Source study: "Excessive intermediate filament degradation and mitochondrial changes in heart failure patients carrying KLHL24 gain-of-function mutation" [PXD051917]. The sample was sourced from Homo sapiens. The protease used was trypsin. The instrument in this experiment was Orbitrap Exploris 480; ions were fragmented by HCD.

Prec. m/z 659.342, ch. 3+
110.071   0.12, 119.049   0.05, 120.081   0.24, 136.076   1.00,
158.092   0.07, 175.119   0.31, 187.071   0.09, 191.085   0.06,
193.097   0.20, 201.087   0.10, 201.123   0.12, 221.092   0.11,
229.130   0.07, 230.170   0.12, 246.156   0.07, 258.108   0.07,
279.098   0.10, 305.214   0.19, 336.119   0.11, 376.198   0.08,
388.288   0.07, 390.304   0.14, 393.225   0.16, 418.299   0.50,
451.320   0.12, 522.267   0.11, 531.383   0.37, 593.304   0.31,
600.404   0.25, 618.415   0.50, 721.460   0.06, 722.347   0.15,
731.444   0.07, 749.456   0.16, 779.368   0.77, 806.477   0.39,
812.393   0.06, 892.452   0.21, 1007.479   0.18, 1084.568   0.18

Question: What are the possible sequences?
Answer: {"[TMTpro]-LISMGYDLGEAEFAR": 0.99}

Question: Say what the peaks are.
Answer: imm(F) (120.081) | imm(Y) (136.076) | y1-NH3 (158.092) | y1 (175.119) | int. GE (187.071) | int. GY-CO (193.097) | int. EA (201.087) | int. IS (201.123) | int. GY (221.092) | y2-NH3 (229.130) | y2 (246.156) | int. GEA (258.108) | int. YD (279.098) | tag ion (305.214) | int. GYD (336.119) | y3-NH3 (376.198) | a1 (390.304) | y3 (393.225) | b1 (418.299) | y4 (522.267) | b2 (531.383) | y5 (593.304) | b3-H2O (600.404) | b3 (618.415) | a4 (721.460) | y6 (722.347) | b4-H2O (731.444) | b4 (749.456) | y7 (779.368) | b5 (806.477) | y8 (892.452) | y9 (1007.479) | b7 (1084.568)

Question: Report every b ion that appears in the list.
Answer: b1, b2, b3, b4, b5 and b7.

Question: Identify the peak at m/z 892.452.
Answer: The signal at m/z 892.452 is annotated y8: the last 8 residues (LGEAEFAR), charge 1+.

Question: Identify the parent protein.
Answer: Alpha-actinin-2 (ACTN2, P35609), residues 782 to 796.

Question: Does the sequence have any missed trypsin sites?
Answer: None.